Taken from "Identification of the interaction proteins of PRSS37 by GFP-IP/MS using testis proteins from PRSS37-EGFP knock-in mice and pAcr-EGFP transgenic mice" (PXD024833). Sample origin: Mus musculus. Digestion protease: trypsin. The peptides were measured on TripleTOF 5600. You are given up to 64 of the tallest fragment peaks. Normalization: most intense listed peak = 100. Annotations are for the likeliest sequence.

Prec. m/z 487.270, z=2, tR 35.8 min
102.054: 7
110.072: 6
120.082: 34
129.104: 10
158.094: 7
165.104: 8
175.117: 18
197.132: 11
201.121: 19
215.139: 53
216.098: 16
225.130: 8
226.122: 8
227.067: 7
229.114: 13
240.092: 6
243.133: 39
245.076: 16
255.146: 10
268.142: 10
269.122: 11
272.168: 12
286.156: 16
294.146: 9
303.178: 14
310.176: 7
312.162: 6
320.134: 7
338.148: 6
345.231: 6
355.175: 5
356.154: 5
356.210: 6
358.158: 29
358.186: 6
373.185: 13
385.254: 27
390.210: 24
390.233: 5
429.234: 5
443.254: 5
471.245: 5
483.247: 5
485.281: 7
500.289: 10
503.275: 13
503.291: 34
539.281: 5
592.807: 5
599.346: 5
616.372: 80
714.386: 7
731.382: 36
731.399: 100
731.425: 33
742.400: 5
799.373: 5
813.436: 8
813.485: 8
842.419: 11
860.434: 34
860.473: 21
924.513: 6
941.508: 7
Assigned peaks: y1 (175.117) | y2 (303.178) | y3 (390.210) | y4 (503.291) | y5 (616.372) | y6 (731.399) | y7 (860.434) | b2 (243.133) | b3 (358.158) | b4 (471.245) | y1-NH3 (158.094) | y2-NH3 (286.156) | y3-NH3 (373.185) | y4-H2O (485.281) | y5-NH3 (599.346) | y6-NH3 (714.386) | y7-H2O (842.419) | a2 (215.139) | internal LS (201.121) | internal SQ (216.098) | internal ED-H2O (227.067) | internal ED (245.076) | internal DLLS (429.234) | E immonium (102.054)
Match: LEDLLSQR
P(correct): 0.99
Formula: C41H72N12O15
Explained intensity: 58%
Bonds covered: 7 of 7
Protein match: Intraflagellar transport protein 56 (Ift56, Q8BS45)
Protein positions: 30-37
Taxon: Mus musculus
Neutral mass: 972.525 Da
Stretches of unproven order: none